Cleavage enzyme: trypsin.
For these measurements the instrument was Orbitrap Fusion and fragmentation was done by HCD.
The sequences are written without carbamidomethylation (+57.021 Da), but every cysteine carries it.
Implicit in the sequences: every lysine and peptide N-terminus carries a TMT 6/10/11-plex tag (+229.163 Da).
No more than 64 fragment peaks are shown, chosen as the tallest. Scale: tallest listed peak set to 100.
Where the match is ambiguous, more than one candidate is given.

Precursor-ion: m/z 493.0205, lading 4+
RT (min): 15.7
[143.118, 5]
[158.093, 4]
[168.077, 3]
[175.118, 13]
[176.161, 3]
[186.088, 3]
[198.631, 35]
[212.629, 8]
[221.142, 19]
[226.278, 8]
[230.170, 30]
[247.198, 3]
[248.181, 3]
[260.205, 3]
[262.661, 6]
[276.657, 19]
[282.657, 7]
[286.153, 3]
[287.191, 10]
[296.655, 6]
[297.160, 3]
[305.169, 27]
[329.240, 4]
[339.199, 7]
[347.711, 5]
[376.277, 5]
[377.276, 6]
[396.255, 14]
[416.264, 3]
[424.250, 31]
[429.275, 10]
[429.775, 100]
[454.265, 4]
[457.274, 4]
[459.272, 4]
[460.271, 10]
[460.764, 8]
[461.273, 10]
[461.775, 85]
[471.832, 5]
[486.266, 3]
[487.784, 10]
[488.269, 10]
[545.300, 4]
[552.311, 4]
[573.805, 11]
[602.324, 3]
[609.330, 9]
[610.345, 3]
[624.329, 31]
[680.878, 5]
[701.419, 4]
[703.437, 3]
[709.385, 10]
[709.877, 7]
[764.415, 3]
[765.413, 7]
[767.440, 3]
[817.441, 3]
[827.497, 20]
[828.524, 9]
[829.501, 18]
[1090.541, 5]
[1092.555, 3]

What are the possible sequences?
1. GHQGITGDKEGQQR (99%)

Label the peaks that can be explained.
y1-17 (158.09), y1 (175.12), b2^2 (212.63), cleaved tag (230.17), b3^2 (276.66), y2-17 (286.15), b1 (287.19), b4-17^2 (296.66), b4^2 (305.17), a2 (396.26), b2 (424.25), y6^2 (487.78), y7^2 (545.30), b3 (552.31), y8^2 (573.81), b4 (609.33), y9^2 (624.33), y10^2 (680.88), y11^2 (709.39), y12-18^2 (764.42)

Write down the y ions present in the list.
y1, y6, y7, y8, y9, y10 and y11.

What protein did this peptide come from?
Nonsense-mediated mRNA decay factor SMG7 (SMG7, Q92540), residues 439 to 452.